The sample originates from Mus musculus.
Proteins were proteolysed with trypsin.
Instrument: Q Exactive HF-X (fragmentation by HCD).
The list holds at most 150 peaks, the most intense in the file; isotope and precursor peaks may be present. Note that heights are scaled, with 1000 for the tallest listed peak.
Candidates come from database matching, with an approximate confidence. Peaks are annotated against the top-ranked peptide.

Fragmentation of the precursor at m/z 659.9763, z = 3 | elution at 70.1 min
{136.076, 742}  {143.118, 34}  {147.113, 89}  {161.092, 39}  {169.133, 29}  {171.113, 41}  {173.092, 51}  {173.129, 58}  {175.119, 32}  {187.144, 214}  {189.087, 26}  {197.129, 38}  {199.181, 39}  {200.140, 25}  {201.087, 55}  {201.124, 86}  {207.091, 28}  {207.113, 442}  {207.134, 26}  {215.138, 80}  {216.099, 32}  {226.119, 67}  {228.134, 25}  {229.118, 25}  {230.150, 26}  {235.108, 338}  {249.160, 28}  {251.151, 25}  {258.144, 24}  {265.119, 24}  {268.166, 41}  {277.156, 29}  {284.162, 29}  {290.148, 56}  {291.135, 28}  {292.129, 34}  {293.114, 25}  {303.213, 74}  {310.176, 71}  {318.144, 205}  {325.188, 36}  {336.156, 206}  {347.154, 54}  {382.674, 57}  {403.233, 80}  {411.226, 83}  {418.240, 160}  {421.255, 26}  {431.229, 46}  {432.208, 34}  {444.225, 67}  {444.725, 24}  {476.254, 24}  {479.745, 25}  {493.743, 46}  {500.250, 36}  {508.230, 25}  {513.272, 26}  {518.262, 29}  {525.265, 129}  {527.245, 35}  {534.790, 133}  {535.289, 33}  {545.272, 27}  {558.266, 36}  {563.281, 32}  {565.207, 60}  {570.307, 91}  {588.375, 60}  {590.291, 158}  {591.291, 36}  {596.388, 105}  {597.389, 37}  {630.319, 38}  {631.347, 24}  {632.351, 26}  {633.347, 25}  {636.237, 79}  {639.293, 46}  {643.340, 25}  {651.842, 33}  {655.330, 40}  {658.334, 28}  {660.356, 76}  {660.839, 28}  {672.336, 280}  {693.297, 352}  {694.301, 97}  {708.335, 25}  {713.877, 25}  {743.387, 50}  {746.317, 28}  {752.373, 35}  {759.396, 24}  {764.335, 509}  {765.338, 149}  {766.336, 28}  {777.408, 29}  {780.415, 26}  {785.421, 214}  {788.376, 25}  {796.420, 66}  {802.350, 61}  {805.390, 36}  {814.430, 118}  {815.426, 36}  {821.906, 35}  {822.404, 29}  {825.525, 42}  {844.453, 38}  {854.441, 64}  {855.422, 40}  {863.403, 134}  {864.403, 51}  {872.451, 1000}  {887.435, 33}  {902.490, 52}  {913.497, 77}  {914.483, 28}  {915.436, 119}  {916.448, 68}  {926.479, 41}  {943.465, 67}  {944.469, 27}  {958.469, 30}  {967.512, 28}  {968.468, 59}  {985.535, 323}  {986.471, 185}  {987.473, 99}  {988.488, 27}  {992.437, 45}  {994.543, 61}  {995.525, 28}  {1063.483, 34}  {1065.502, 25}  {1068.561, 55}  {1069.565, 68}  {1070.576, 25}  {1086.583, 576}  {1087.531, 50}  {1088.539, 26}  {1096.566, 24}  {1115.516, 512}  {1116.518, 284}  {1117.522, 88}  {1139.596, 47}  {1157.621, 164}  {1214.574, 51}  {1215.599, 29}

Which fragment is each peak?
Imm-Y 136.076
y1 147.113
y2 303.213
y6 2+ 347.154
y7 2+ 382.674
y3 418.240
y8 2+ 432.208
b8 2+ 493.743
b9 2+ 558.266
y5 590.291
y5 isotope 591.291
b5 639.293
y6 693.297
y6 isotope 694.301
y7-H2O 746.317
y7 764.335
y7 isotope 765.338
y7 2nd isotope 766.336
b6 802.350
y14 2+ 821.906
y14 2+ isotope 822.404
y8 863.403
y8 isotope 864.403
a7 887.435
b7 915.436
b8-H2O 968.468
b8 986.471
b8 isotope 987.473
y9 992.437
y10 1063.483
b9 1115.516
b9 isotope 1116.518
b9 2nd isotope 1117.522
b10 1214.574

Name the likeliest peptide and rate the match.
{"GDYFRYLAEVACGDDRK": "99%"}
Probably co-isolated: YATLSLFNTYK, charge 2, m/z 660.85; its peaks: b2 235.108, y2 310.176, b3 336.156, y3 411.226, y4 525.265, y5 672.336, y6 785.421, b7 796.420, y7 872.451, y8 985.535, y9 1086.583, y10 1157.621